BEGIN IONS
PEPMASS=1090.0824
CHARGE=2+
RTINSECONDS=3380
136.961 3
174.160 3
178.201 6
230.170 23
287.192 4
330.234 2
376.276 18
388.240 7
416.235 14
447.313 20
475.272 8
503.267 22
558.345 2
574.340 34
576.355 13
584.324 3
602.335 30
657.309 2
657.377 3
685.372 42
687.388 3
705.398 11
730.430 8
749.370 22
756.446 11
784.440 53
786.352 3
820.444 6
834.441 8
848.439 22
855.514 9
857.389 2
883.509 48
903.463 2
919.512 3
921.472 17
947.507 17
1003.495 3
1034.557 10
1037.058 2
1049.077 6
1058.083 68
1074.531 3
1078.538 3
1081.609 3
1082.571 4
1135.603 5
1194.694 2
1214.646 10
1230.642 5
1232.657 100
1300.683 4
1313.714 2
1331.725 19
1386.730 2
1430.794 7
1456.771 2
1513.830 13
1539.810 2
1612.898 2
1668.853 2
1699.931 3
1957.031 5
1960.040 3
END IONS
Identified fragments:
y1 +K[TMT6plex] 376.276
y2 +A 447.313
y3 +E 576.355
y4 +E 705.398
y5 +E 834.441
y6 +S 921.472
y7 +L 1034.557
y8 +T 1135.603
y9 +P 1232.657
y10 +V 1331.725
y11 +V 1430.794
b1 +[TMT6plex]-G 287.192
b2 +E 416.235
b3 +S 503.267
b4 +V 602.335
b5 +M[Oxidation] 749.370
b6 +V 848.439
b7 +V 947.507
y3-H2O 558.345
y4-H2O 687.388
y6-H2O 903.463
y9-H2O 1214.646
y10-H2O 1313.714
y12-CH4SO 1513.830
y13-CH4SO 1612.898
y14-CH4SO 1699.931
b4-H2O 584.324
b5-CH4SO 685.372
b6-CH4SO 784.440
b7-CH4SO 883.509
b9-CH4SO 1081.609
b10-CH4SO 1194.694
b13-CH4SO 1539.810
b14-CH4SO 1668.853
a2 388.240
a3 475.272
a4 574.340
a6 820.444
a7 919.512
parent-CH4SO^2 1058.083
int PTLSEE 657.309
tag ion 230.170
Plausible peptides:
  [TMT6plex]-GESVM[Oxidation]VVPTLSEEEAK[TMT6plex]: 99%
PTMs: a TMT 6/10/11-plex tag on the N-terminus, oxidation on M5 and a TMT 6/10/11-plex tag on K16
Formula: C88[13C]8H161N19[15N]2O33S
Theoretical neutral mass: 2178.1495 Da
Precursor mass error: +0.3 ppm
Share of listed intensity explained: 88%
Backbone bonds with an ion: 15 of 15
Organism: Mus musculus
Precursor neutral mass: 2178.150 Da

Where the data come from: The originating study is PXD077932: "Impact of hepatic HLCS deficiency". The sample derives from Mus musculus. Recorded for this sample: run type: fraction series; material: liver; genotype: Hlcs floxed; time: 24 h fasted; tmt mix: eGFP-injected control and iCre-injected Hlcs liver knockout; fraction: 17. Protein digestion was performed with trypsin. MS instrument: Orbitrap Fusion Lumos | fragmentation: HCD.